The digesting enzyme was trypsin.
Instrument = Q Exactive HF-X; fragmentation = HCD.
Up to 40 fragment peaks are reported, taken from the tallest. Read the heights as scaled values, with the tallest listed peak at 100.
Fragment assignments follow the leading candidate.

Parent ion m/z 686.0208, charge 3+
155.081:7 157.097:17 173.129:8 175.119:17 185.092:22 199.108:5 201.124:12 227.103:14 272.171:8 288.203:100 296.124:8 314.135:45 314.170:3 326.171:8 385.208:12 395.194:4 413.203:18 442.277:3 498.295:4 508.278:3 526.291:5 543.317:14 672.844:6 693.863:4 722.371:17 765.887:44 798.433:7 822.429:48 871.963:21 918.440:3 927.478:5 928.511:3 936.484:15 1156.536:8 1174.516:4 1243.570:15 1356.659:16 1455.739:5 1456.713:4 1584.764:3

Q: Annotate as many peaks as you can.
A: 175.119: y1+ +R, 288.203: y2+ +L, 543.317: y9++, 693.863: y12++ +GED, 722.371: y13++ +G, 765.887: y14++ +S, 822.429: y15++ +L, 871.963: y16++ +V, 936.484: y17++ +E, 185.092: b2+ +SP, 314.135: b3+ +E, 413.203: b4+ +V, 526.291: b5+ +L, 927.478: y17-H2O++, 296.124: b3-H2O+, 395.194: b4-H2O+, 508.278: b5-H2O+, 157.097: a2+, 385.208: a4+, 498.295: a5+, 173.129: internal-LS-CO, 199.108: internal-PE-CO, 201.124: internal-LS, 227.103: internal-PE, 326.171: internal-PEV

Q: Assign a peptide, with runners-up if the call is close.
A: SPEVLSGGEDGAVRLWDLR
Reliability: 0.99
Alternatives: none

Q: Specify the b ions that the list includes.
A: b2, b3, b4 and b5.

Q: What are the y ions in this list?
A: y1, y2, y9, y12, y13, y14, y15, y16 and y17.